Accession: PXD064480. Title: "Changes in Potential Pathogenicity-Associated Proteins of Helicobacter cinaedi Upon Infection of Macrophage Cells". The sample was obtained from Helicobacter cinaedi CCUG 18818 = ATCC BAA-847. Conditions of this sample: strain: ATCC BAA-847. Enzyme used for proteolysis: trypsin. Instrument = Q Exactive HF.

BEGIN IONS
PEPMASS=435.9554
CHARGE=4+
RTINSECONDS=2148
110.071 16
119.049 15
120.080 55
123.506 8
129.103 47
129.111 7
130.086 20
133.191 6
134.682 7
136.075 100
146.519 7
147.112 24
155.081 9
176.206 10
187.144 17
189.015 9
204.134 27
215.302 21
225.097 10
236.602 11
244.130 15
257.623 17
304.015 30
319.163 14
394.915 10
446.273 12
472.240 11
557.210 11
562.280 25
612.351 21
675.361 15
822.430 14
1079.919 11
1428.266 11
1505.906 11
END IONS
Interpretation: YSHAM[Oxidation]NAQFLDKDGK [0.90]
Molecular formula: C75H113N21O25S
Theoretical neutral mass: 1739.7937 Da
Precursor mass error: -0.7 ppm
Explained intensity: 60%
Bond coverage: 6 of 14
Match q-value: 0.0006
Species: Helicobacter cinaedi
Order not shown by the fragments: Y1-Q8, D11-K12
Peak labels: 147.112 y1 | 204.134 y2 | 319.163 y3 | 562.280 y5 | 675.361 y6 | 822.430 y7 | 129.103 y1-H2O | 130.086 y1-NH3 | 225.097 int(SH) | 244.130 int(DK) | 472.240 int(LDKD) | 110.071 imm. H | 120.080 imm. F | 136.075 imm. Y